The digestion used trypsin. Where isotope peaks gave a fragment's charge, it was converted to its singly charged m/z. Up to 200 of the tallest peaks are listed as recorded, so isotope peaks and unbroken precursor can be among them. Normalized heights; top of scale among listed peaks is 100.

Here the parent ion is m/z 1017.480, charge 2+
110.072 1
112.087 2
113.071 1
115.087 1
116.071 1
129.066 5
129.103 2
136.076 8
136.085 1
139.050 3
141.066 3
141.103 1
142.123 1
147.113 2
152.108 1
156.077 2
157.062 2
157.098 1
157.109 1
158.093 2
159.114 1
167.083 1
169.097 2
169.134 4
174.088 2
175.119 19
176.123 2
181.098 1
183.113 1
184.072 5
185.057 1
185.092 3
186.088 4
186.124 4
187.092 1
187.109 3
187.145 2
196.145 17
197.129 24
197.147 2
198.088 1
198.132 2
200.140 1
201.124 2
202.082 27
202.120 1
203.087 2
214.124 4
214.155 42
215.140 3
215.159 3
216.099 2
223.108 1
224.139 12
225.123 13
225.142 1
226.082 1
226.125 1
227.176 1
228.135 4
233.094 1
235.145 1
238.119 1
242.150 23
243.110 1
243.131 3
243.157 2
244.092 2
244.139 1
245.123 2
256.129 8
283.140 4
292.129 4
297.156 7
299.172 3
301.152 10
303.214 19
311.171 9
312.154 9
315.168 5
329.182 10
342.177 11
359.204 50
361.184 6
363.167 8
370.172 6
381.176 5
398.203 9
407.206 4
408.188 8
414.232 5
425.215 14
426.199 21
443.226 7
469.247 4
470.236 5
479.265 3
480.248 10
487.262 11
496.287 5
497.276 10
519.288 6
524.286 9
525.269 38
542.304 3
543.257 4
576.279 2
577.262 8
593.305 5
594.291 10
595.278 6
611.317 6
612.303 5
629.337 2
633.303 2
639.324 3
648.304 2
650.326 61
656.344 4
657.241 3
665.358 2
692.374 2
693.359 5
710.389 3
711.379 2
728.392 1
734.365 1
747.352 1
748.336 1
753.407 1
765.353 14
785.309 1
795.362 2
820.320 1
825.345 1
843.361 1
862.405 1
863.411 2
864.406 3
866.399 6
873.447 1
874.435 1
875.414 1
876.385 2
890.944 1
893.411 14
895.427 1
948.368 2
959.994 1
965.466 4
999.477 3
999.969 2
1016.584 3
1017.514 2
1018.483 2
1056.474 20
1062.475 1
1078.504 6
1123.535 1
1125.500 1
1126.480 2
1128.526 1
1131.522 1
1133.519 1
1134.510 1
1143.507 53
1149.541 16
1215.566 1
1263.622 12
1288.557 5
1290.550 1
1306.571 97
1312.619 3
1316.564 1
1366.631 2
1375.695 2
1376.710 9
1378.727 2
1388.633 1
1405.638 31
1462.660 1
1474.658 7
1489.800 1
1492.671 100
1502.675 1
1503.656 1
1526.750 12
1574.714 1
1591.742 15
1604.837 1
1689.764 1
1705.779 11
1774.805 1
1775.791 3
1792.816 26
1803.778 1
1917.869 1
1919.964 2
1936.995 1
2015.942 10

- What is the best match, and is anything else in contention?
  {"QLSNVSVYSYQDYQPSR": "very strong, 99%"}

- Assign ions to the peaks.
  112.09	Imm-R-NH3
136.08	Imm-Y
157.10	PS-CO internal
157.11	y1-H2O
158.09	y1-NH3
159.11	VS-CO internal
167.08	PS-H2O internal
169.10	VS-H2O internal
174.09	SN-CO internal
175.12	y1
176.12	y1 isotope
183.11	LS-H2O internal
184.07	SN-H2O internal
185.09	PS internal
187.11	VS internal
201.12	LS internal
202.08	SN internal
203.09	SN internal isotope
214.16	a2
215.16	a2 isotope
216.10	QD-CO internal
224.14	b2-H2O
225.12	b2-NH3
225.14	b2-H2O isotope
226.13	b2-NH3 isotope
242.15	b2
244.09	QD internal
244.14	y2-H2O
245.12	y2-NH3
283.14	SNV-H2O internal
292.13	YQ internal
297.16	LSN-H2O internal
301.15	SNV internal
311.17	b3-H2O
312.15	b3-NH3
315.17	LSN internal
329.18	b3
342.18	y3-NH3
359.20	y3
414.23	LSNV internal
425.22	b4-H2O
426.20	b4-NH3
443.23	b4
470.24	y4-NH3
487.26	y4
524.29	b5-H2O
525.27	b5-NH3
611.32	b6-H2O
612.30	b6-NH3
633.30	y5-NH3
650.33	y5
710.39	b7-H2O
728.39	b7
765.35	y6
873.45	b8-H2O
874.44	b8-NH3
876.39	y7-NH3
893.41	y7
1056.47	y8
1123.54	b10-H2O
1125.50	y9-H2O
1126.48	y9-NH3
1143.51	y9
1288.56	y10-H2O
1306.57	y10
1366.63	b12-H2O
1405.64	y11
1474.66	y12-H2O
1492.67	y12
1574.71	y13-NH3
1591.74	y13
1705.78	y14
1774.81	y15-H2O
1775.79	y15-NH3
1792.82	y15